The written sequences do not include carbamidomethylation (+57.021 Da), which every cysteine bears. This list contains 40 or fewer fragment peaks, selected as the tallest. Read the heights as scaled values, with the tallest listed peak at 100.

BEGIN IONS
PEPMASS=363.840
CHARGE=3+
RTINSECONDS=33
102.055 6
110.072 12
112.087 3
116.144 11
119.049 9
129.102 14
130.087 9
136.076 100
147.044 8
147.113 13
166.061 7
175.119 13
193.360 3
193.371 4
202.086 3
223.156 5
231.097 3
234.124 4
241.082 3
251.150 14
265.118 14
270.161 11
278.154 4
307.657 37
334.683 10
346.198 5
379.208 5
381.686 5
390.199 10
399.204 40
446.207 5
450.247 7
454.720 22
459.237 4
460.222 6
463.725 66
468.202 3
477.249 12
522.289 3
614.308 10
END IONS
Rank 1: YEEEAHRR (99%)
Mods: none
Chemical formula: C45H68N16O16
Calculated monoisotopic mass: 1088.4999 Da
Intensity explained: 59%
Protein: Keratin, type II cytoskeletal 78 (KRT78, Q8N1N4)
Position in protein: 201-208
Species: Homo sapiens
Measured neutral mass: 1088.498 Da
Order taken from the database: A5-R7
Peak labels: 136.076 = Imm-Y; 463.725 = y7(2+); 399.204 = y6(2+); 454.720 = y7-H2O(2+); 265.118 = a2; 175.119 = y1; 110.072 = Imm-H; 270.161 = y4(2+); 334.683 = y5(2+); 390.199 = y6-H2O(2+); 102.055 = Imm-E; 112.087 = Imm-R-NH3; 522.289 = y4-NH3

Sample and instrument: This sample is of Homo sapiens origin. The digesting enzyme was trypsin. MS/MS fragmentation: HCD.